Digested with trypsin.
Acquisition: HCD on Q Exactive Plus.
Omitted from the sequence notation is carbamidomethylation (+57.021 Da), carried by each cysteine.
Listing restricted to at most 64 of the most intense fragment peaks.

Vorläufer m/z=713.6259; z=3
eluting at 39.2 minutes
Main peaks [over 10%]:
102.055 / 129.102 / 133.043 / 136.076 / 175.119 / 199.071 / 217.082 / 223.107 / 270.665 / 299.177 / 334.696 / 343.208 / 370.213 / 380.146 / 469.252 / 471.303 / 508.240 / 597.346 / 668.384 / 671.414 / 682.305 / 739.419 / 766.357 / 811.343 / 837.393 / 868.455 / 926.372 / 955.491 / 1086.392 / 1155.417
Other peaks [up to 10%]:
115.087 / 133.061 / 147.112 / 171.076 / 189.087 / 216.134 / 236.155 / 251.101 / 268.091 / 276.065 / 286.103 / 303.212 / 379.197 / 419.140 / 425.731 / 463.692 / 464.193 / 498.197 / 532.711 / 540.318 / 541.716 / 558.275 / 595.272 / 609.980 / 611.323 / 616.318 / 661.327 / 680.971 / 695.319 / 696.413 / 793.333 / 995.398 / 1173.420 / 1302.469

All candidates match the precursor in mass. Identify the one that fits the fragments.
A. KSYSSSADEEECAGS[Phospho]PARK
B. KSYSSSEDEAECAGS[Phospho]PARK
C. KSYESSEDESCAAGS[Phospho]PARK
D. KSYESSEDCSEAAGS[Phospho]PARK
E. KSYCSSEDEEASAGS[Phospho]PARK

Candidate D, KSYESSEDCSEAAGS[Phospho]PARK. Count of matched b and y ions: 9 for A, 9 for B, 16 for C, 18 for D and 9 for E.

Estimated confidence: very high
Peak labels: {"147.112": "y1+", "303.212": "y2+", "471.303": "y4+", "236.155": "y4++", "695.319": "y6+", "766.357": "y7+", "837.393": "y8+", "216.134": "b2+", "379.197": "b3+", "508.240": "b4+", "595.272": "b5+", "682.305": "b6+", "811.343": "b7+", "926.372": "b8+", "463.692": "b8++", "1086.392": "b9+", "1173.420": "b10+", "1302.469": "b11+", "129.102": "y1-H2O+", "540.318": "y5-H3PO4+", "270.665": "y5-H3PO4++", "597.346": "y6-H3PO4+", "299.177": "y6-H3PO4++", "668.384": "y7-H3PO4+", "334.696": "y7-H3PO4++", "739.419": "y8-H3PO4+", "370.213": "y8-H3PO4++", "868.455": "y9-H3PO4+", "955.491": "y10-H3PO4+", "558.275": "y11-H3PO4++", "793.333": "b7-H2O+", "1155.417": "b10-H2O+", "680.971": "prec-H3PO4+++", "189.087": "internal-ES-CO", "199.071": "internal-ES-H2O", "217.082": "internal-ES", "223.107": "internal-SY-CO", "251.101": "internal-SY", "276.065": "internal-DC", "380.146": "internal-SYE", "419.140": "internal-SSED", "102.055": "imm E", "133.043": "imm C(cam)", "136.076": "imm Y", "464.193": "b8++ isotope"}